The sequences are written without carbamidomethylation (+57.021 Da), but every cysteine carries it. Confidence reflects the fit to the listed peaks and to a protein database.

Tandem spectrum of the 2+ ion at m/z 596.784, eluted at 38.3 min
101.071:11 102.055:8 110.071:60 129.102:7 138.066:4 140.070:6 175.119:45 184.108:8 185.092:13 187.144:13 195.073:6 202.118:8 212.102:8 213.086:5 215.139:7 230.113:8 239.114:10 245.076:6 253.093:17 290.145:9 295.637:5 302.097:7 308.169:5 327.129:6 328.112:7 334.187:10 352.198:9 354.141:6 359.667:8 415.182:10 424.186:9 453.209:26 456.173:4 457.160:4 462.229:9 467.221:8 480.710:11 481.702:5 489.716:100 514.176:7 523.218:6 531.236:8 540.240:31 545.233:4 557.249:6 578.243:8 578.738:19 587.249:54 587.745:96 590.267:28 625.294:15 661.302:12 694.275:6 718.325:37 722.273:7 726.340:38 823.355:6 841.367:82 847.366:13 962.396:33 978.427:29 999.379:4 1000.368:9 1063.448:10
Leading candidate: LTHDTYSAER
Est. probability: 99%
Modifications: none
Molecular formula: C50H77N15O19
Matched intensity: 48%
Specificity: one end was not made by the enzyme
Stretches of unproven order: S7-E9
Assignments: 102.055 is imm(E), 110.071 is imm(H), 175.119 is y1+, 187.144 is a2+, 215.139 is b2+, 239.114 is internal TH, 253.093 is internal HD, 334.187 is b3-H2O+, 352.198 is b3+, 354.141 is internal THD, 462.229 is y4+, 467.221 is b4+, 480.710 is y8-H2O++, 489.716 is y8++, 531.236 is y9-H2O++, 540.240 is y9++, 625.294 is y5+, 726.340 is y6+, 823.355 is y7-H2O+, 841.367 is y7+, 978.427 is y8+

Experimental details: Proteins were cut into peptides with trypsin. Acquisition: HCD on Orbitrap Exploris 480.